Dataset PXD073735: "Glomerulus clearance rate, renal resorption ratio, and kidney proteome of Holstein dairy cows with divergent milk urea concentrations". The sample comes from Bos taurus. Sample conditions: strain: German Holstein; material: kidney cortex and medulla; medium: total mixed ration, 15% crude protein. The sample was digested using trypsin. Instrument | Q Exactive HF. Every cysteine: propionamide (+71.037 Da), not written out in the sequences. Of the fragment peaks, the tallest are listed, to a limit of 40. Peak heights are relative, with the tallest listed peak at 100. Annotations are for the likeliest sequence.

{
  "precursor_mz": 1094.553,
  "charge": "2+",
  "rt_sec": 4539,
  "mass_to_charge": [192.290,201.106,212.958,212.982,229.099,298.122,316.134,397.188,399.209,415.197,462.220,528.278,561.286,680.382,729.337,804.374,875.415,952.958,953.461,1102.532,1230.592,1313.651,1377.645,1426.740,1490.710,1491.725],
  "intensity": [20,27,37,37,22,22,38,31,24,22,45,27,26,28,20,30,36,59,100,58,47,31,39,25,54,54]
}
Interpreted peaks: {"201.106": "int(PM-CO)", "229.099": "int(PM)", "298.122": "int(PMS-H2O)", "316.134": "int(PMS)", "399.209": "int(GIPM)", "462.220": "y4", "561.286": "y5", "680.382": "b7-H2O", "804.374": "y7", "875.415": "y8", "952.958": "y18 2+", "953.461": "y18 2+ isotope", "1102.532": "y10", "1230.592": "y12", "1377.645": "y13", "1490.710": "y14", "1491.725": "y14 isotope"}
Proposed peptide: LGIPMSVLM[Oxidation]GANIANEVADEK
Conf.: good, 90%
Mods: oxidation on M9 | Elemental formula: C93H158N24O32S2 | Protein match: Glycerol-3-phosphate dehydrogenase [NAD(+)], cytoplasmic (GPD1, Q5EA88) | Taxon: Bos taurus | Observed mass: 2187.091 Da | Order not shown by the fragments: L1-I3, P4-V7, G10-A11, N12-I13, N15-E16, A18-K21